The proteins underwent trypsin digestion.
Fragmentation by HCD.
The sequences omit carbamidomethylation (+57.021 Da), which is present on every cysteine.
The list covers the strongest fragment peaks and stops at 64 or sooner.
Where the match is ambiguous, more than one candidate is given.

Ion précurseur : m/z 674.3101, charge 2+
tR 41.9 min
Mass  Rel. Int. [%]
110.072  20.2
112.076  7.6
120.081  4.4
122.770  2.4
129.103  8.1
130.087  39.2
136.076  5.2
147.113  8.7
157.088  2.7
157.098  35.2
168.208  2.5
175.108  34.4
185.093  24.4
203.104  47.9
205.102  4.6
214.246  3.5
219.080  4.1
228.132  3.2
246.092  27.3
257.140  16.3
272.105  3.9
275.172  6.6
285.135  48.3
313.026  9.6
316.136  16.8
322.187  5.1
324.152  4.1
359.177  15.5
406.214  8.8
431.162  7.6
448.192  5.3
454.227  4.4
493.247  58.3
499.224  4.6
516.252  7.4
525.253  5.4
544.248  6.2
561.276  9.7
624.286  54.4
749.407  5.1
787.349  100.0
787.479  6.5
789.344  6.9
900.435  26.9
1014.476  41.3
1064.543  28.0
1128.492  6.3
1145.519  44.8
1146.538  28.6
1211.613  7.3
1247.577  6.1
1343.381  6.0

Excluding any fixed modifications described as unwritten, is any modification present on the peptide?
No, none.

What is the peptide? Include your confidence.
TTMNLYMSMQK (almost certain, 99%)

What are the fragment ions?
147.113	y1
275.172	y2
406.214	y3
493.247	y4
624.286	y5
787.349	y6
900.435	y7
1014.476	y8
1145.519	y9
203.104	b2
448.192	b4
561.276	b5
129.103	y1-H2O
130.087	y1-NH3
499.224	y8-NH3++
1128.492	y9-NH3
185.093	b2-H2O
316.136	b3-H2O
431.162	b4-NH3
544.248	b5-NH3
175.108	a2
219.080	int(MS)
246.092	int(MN)
359.177	int(MNL)
136.076	imm(Y)

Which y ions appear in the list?
y1, y2, y3, y4, y5, y6, y7, y8 and y9.

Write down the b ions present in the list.
b2, b4 and b5.